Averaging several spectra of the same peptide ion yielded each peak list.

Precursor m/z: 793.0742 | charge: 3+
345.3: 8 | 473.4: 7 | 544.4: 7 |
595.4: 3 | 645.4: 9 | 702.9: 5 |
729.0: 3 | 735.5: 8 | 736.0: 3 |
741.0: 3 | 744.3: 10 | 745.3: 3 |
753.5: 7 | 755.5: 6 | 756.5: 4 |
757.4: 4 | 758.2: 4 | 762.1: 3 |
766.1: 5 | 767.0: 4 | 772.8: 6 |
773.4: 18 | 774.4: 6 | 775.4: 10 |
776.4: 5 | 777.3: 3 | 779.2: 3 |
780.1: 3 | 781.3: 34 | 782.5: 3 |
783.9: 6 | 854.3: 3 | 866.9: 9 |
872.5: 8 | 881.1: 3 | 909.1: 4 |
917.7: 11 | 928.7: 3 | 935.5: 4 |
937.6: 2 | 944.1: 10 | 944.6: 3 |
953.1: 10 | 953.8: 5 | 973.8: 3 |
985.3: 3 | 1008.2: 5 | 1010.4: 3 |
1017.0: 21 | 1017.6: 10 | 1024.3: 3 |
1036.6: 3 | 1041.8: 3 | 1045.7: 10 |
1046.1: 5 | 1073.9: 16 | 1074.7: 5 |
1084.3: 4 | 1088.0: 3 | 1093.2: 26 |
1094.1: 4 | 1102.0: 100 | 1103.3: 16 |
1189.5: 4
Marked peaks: y3+ (345.3); y4+ (473.4); y5+ (544.4); y6+ (645.4); y7+ (773.4); y8+ (872.5); y16++ (881.1); y17++ (937.6); b12++ (702.9); b13++ (753.5); b15++ (866.9); b16++ (917.7); b17++ (953.1); b18++ (1017.0); b19++ (1045.7); b20++ (1102.0); b17-H2O++ (944.1); b20-H2O++ (1093.2); y7+ isotope (774.4)
Assignment: NYLLLGC[Carbamidomethyl]HAFNTTVQTAQGIR
ID confidence: 99%
Formula: C104H165N31O31S; Intensity explained: 53%; Protein: Probable mitochondrial pyruvate carrier 1 (mpc1, O74847); Location: 87-107; Residues whose order the peaks leave open: N1-L4, G6-T12

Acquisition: Derived from Schizosaccharomyces pombe. Fragmentation | CID. Fragment m/z values are accurate only to about 0.5.